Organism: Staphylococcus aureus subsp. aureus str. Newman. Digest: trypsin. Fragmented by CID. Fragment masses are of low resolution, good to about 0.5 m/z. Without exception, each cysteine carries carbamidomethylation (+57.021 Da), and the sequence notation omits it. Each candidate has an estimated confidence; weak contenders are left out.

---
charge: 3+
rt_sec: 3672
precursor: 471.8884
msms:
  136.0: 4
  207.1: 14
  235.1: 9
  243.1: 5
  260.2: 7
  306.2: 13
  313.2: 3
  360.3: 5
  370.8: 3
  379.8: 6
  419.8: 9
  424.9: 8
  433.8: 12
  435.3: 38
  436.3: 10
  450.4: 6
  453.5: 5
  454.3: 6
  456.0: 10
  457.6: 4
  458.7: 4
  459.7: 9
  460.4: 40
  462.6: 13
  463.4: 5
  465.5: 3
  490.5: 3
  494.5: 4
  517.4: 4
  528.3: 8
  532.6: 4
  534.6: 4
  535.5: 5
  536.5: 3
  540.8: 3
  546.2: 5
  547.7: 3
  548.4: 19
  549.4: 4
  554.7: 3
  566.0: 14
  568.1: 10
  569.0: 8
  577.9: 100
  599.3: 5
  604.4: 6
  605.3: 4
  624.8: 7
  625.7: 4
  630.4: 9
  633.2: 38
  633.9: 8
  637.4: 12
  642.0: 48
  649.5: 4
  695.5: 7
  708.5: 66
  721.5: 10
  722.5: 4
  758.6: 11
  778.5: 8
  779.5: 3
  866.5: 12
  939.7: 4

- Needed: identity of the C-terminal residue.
  Arginine, written R.

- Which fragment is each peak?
  306.2: y2 | 435.3: y3 | 548.4: y4 | 695.5: y5 | 939.7: y7 | 534.6: y8++ | 577.9: y9++ | 642.0: y10++ | 260.2: b2 | 604.4: b5 | 360.3: b6++ | 866.5: b7 | 433.8: b7++ | 490.5: b8++ | 424.9: b7-H2O++ | 436.3: y3 isotope | 549.4: y4 isotope

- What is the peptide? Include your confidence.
  MQSKEDFIEMR, probability 99%

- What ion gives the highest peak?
  m/z 577.9 = y9++; the last 9 residues (SKEDFIEMR), charge 2+.

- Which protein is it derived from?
  Serine-protein kinase RsbW (rsbW, A6QIR1), residues 1 to 11.

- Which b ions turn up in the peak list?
  b2, b5, b6, b7 and b8.

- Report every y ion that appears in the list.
  y2, y3, y4, y5, y7, y8, y9 and y10.